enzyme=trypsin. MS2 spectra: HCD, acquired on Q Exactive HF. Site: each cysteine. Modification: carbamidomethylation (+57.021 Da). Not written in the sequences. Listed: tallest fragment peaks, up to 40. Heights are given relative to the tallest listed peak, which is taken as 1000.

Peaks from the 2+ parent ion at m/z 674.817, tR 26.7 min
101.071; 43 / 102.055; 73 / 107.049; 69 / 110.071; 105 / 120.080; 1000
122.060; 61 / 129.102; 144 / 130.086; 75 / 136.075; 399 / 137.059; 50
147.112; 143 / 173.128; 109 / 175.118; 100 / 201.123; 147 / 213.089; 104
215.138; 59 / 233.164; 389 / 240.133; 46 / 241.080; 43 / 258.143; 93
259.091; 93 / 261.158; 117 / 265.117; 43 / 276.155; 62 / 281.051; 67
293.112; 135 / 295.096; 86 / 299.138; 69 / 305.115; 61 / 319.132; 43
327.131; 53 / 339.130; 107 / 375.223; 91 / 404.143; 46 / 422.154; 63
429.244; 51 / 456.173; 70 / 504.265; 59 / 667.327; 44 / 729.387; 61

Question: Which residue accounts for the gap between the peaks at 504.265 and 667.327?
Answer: Gap of 163.062 observed, consistent with residue mass 163.063 for tyrosine (Y).

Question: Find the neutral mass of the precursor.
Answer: Neutral mass = 2 × (m/z − 1.00728) = 1347.619 Da.

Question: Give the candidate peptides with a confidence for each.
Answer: FLEEYYEVEK (very high)

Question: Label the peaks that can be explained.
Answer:
102.06	imm. E
120.08	imm. F
129.10	y1-H2O
130.09	y1-NH3
136.08	imm. Y
147.11	y1
233.16	a2
241.08	int. EE-H2O
258.14	y2-H2O
259.09	int. EE
261.16	b2
265.12	int. EY-CO
276.16	y2
293.11	int. EY
299.14	int. YY-CO
327.13	int. YY
375.22	y3
404.14	int. EEY-H2O
422.15	int. EEY
456.17	int. EYY
504.27	y4
667.33	y5

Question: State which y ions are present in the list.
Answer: y1, y2, y3, y4 and y5.

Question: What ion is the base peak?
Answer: m/z 120.080 corresponds to imm. F, i.e. the immonium ion of phenylalanine.

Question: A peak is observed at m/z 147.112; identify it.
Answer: m/z: 147.112 | Ion: y1 | Description: the last residue (K), charge 1+

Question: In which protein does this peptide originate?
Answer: Acetyl-CoA carboxylase (ACC1, Q00955), residues 929 to 938.